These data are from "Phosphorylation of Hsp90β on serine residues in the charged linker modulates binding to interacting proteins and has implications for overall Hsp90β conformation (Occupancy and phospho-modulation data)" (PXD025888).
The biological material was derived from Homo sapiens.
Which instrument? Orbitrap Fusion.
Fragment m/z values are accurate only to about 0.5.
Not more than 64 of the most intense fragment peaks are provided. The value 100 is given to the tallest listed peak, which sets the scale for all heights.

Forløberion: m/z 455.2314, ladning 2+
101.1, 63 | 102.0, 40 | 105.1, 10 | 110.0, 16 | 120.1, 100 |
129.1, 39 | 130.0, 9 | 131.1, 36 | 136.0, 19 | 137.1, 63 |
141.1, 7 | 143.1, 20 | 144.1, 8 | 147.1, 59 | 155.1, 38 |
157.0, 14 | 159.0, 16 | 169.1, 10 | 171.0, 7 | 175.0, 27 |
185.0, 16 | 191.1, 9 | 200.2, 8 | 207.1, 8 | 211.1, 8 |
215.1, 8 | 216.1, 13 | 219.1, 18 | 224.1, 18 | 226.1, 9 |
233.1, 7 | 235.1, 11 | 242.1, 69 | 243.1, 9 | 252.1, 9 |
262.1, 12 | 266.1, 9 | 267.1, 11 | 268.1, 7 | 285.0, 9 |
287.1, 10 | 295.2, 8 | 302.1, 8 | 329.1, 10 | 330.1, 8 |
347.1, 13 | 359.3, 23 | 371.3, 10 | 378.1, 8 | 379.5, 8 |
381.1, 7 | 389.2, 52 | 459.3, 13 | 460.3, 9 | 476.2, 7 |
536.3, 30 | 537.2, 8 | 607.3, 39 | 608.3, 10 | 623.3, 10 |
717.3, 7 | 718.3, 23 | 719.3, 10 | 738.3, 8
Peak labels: Imm-F 120.1, y1-H2O 137.1, a2 147.1, y1 155.1, b2-H2O 157.0, b2 175.0, y2-H2O 224.1, y2 242.1, b3-H2O 285.0, y5-H2O++ 295.2, y3 389.2, y4 536.3, y4 isotope 537.2, y5 607.3, y5 isotope 608.3, y6-H2O 717.3, y6-NH3 718.3, y6-NH3 isotope 719.3, b7-NH3 738.3
ID: SSQAFFSK[+8.0142]
Reliability: near certain, 99%
Calculated mass: 908.4483 Da; Precursor error: -0.1 ppm; Matched intensity: 49%; Backbone bonds with an ion: 6 of 7; Protein match: U3 small nucleolar ribonucleoprotein protein MPP10 (MPHOSPH10, O00566); Protein positions: 642-649; Protein's organism: Homo sapiens; Precursor neutral mass: 908.448 Da